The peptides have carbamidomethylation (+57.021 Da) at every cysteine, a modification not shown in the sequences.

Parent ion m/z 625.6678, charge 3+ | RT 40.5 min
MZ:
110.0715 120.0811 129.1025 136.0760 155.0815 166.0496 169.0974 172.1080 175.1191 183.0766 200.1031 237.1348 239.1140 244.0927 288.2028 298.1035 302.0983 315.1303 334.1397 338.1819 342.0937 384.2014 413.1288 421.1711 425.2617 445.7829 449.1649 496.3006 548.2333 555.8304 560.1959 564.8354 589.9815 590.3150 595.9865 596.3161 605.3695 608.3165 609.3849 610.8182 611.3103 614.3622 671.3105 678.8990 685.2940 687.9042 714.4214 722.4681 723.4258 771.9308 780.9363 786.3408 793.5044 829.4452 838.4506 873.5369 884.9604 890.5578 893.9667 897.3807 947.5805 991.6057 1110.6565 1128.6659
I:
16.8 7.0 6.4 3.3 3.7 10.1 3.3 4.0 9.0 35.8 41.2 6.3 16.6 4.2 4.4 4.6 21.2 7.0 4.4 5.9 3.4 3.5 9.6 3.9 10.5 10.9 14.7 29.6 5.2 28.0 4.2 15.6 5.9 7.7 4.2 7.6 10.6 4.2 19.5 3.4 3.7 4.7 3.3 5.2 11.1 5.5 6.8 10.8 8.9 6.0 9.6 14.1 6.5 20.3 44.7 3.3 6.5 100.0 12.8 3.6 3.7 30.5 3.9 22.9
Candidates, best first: {"AQDDAFVHTPALLAHLR": "99%"}
Calculated monoisotopic mass: 1873.9799 Da; Error: +0.9 ppm; Explained intensity: 84%
Peak identities:
  110.0715 imm H
  120.0811 imm F
  169.0974 PA internal
  172.1080 a2+
  175.1191 y1+
  183.0766 b2-NH3+
  200.1031 b2+
  237.1348 VH internal
  239.1140 HT internal
  244.0927 QD internal
  288.2028 y2+
  298.1035 b3-NH3+
  302.0983 DDA internal
  315.1303 b3+
  334.1397 DAF internal
  338.1819 VHT internal
  384.2014 FVH internal
  413.1288 b4-NH3+
  425.2617 y3+
  445.7829 y8++
  449.1649 DDAF internal
  496.3006 y4+
  555.8304 y10-H2O++
  564.8354 y10++
  605.3695 y11-H2O++
  609.3849 y5+
  678.8990 y12-H2O++
  687.9042 y12++
  714.4214 y13-H2O++
  722.4681 y6+
  723.4258 y13++
  771.9308 y14-H2O++
  780.9363 y14++
  793.5044 y7+
  829.4452 y15-H2O++
  838.4506 y15++
  873.5369 y8-NH3+
  890.5578 y8+
  893.9667 y16-NH3++
  991.6057 y9+
  1110.6565 y10-H2O+
  1128.6659 y10+

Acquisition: The fragmentation method was HCD. Sample: chemically synthesised peptides.